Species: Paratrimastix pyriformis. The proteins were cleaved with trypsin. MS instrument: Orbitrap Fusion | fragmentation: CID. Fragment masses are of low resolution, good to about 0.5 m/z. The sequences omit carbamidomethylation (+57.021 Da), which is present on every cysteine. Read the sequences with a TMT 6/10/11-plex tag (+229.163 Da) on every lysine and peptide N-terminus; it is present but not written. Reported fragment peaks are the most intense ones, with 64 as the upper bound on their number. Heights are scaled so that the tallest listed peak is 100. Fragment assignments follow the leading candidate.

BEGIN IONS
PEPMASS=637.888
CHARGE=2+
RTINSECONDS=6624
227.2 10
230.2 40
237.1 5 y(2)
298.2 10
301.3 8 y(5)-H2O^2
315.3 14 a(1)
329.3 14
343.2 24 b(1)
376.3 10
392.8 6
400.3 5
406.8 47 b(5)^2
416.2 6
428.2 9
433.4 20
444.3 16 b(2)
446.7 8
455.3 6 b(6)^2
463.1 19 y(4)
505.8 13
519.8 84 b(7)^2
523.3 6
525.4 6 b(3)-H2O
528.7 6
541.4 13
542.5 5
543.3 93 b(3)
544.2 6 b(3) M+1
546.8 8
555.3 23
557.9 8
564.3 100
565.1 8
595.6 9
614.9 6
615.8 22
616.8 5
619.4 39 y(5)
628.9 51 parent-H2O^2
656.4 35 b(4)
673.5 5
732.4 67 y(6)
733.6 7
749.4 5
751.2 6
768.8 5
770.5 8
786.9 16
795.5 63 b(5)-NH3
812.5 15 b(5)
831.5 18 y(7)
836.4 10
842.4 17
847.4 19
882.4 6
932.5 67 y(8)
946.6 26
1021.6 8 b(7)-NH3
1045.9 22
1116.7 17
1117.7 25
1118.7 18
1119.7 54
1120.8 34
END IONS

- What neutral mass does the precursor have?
  It comes to 1273.761 Da, via (m/z − 1.00728) × 2.

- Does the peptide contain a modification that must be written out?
  No.

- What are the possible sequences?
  {"LTVLRPEAF": "99%"}

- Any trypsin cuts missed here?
  No site was missed.

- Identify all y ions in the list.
  y2, y4, y5, y6, y7 and y8.

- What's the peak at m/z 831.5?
  m/z 831.5 is assigned as y(7), that is, the last 7 residues (VLRPEAF), charge 1+.